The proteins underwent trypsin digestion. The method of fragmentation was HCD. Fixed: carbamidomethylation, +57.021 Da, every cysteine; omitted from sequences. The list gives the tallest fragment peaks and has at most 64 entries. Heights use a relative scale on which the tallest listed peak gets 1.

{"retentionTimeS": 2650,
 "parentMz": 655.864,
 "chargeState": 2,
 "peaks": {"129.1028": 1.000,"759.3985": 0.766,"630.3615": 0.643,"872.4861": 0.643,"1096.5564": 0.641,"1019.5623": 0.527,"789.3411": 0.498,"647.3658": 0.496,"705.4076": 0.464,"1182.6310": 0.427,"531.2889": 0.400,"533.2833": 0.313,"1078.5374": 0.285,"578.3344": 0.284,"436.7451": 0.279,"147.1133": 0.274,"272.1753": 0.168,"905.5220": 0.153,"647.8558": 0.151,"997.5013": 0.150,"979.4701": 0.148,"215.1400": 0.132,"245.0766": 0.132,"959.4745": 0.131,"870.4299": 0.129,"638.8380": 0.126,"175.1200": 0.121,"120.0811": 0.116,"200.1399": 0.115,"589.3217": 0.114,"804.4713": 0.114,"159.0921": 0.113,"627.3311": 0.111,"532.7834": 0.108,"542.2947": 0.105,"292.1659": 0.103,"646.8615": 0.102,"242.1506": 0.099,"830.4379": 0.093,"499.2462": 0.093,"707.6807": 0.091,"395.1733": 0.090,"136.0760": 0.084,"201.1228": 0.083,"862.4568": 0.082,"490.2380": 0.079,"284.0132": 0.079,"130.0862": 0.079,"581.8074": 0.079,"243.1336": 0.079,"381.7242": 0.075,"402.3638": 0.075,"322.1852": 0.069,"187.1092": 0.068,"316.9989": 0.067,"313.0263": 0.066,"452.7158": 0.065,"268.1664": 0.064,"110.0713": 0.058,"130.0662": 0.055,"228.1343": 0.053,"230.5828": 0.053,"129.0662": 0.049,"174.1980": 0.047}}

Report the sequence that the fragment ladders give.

Converting the precursor at m/z 655.864 (2+) to neutral mass gives 1309.713 Da.

We read the y series from the C-terminus, starting from water plus a proton (19.018):
y1 175.1200: +156.1022 = R
y2 322.1852: +147.0652 = F
y? 705.4076: +383.2224 = unidentified residues
y? 804.4713: +99.0637 = V
y? 905.5220: +101.0507 = T
y? 1019.5623: +114.0403 = N
y? 1182.6310: +163.0687 = Y
Taking the last y ion from MH+ leaves 128.09 = K

Combined: KYNTV(383.2224 Da)FR. These steps give only the mass of each gap.

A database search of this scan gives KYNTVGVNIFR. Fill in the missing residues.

383.2224 = GVNI (calculated 383.217)
Total: 1309.714 Da calculated, 1309.713 Da from the precursor.

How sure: 99%
Annotated peaks: y1 (175.1200); y2 (322.1852); y6 (705.4076); y7 (804.4713); y8 (905.5220); y9 (1019.5623); y10 (1182.6310); b2 (292.1659); b4-NH3 (490.2380); p-H2O²⁺ (646.8615); imm F (120.0811); imm Y (136.0760)